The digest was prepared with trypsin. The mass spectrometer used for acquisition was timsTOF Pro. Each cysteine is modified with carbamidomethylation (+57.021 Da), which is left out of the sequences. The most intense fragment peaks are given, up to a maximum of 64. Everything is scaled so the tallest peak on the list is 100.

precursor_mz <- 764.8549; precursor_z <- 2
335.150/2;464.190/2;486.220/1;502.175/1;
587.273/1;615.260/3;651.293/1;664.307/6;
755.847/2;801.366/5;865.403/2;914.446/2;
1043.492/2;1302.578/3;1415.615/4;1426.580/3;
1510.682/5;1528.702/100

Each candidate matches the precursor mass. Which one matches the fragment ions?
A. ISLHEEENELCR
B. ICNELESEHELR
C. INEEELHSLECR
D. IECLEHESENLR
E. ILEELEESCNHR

Candidate C, INEEELHSLECR. Matched b and y ions stand at 2 for A, 1 for B, 11 for C, 1 for D and 1 for E.

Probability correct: 0.99
Identified fragments:
  1528.70 p
  664.31 y5
  801.37 y6
  1415.62 y11
  615.26 b5
  755.85 p-H2O²⁺
  914.45 y7
  464.19 y3
  335.15 y2
  1043.49 y8
  865.40 b7
  502.18 internal NEEE
  651.29 y10²⁺
  486.22 b4